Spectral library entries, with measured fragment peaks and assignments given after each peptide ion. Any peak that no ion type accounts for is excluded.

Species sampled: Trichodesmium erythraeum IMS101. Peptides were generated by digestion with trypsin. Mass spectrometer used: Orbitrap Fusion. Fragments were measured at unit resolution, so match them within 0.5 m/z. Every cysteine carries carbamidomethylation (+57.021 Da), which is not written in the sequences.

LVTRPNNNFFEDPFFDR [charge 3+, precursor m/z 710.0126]
175.1 14 y1
185.2 16 a2
213.2 8 b2
437.2 6 y3
455.2 5 b8(2+)
470.3 8 b4
529.3 5 b9(2+)
584.3 12 y4
681.3 100 y5 or b6
795.4 10 b7
796.3 19 y6
797.4 7 y6 M+1
909.4 22 b8
910.5 14 b8 M+1
925.4 9 y7
958.9 5 y15(2+)
1028.5 10 a9
1056.6 10 b9
1057.6 5 b9 M+1
1072.4 13 y8
1219.5 5 y9
Assignment confidence: almost certain

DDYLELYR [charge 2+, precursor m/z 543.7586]
136.2 89 Imm-Y
158.2 3 y1-NH3
175.2 18 y1
203.2 12 a2
231.2 16 b2
321.2 11 y2-NH3
338.2 13 y2
394.1 10 b3
434.3 6 y3-NH3
451.3 35 y3
452.3 7 y3 M+1
562.3 10 y4-H2O
580.4 100 y4
581.3 27 y4 M+1
693.4 83 y5
694.4 26 y5 M+1
856.5 34 y6
857.4 17 y6 M+1
Assignment confidence: almost certain

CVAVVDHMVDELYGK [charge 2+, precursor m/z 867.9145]
136.1 43 Imm-Y
232.1 34 a2
260.2 54 b2
331.1 100 b3
367.2 43 y3
430.1 29 b4
546.3 33 y9(2+)
724.4 36 y6
781.4 33 b7
Assignment confidence: almost certain

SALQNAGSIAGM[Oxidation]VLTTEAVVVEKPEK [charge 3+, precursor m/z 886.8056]
159.1 27 b2
272.1 42 b3
276.1 37 y2
373.2 88 y3
497.2 37 b5-NH3
501.3 65 y4
557.3 26 a6
568.3 26 b6-NH3
585.3 33 b6
630.3 54 y5
729.4 76 y6 or b8
771.4 27 y14(2+)
828.5 100 y7
927.6 51 y8
998.5 46 y9
1127.5 45 y10
1228.6 56 y11
1329.7 94 y12 or b14
1442.7 60 y13
1443.7 58 y13 M+1
Assignment confidence: almost certain